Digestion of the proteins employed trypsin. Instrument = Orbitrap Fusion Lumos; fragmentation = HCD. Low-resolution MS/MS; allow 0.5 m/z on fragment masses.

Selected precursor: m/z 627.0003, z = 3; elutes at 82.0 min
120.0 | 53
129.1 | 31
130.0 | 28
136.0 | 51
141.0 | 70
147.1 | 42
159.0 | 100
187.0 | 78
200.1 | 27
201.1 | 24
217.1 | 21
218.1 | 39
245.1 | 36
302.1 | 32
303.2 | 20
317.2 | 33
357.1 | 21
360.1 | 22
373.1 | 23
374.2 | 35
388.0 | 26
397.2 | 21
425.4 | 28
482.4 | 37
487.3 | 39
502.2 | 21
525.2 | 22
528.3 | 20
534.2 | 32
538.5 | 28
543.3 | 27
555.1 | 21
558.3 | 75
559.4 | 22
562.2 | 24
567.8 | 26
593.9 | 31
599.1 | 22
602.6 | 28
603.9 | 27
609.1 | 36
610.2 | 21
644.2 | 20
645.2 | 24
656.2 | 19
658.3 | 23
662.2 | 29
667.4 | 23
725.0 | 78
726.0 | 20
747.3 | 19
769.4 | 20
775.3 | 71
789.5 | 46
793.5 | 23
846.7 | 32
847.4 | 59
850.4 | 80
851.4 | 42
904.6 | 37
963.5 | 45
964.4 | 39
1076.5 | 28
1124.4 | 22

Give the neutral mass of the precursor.
The m/z less the proton mass (1.00728), all multiplied by 3, is 1877.979 Da.

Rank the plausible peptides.
ADDEDEQLLGHLLIVAK
Conf.: very strong, 99%
Runners-up: none found

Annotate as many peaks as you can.
147.1 y1; 218.1 y2; 317.2 y3; 543.3 y5; 793.5 y7; 850.4 y8; 963.5 y9; 482.4 y9^2; 667.4 y12^2; 725.0 y13^2; 789.5 y14^2; 847.4 y15^2; 904.6 y16^2; 187.0 b2; 302.1 b3; 129.1 y1-H2O; 200.1 y2-H2O; 159.0 a2; 851.4 y8+i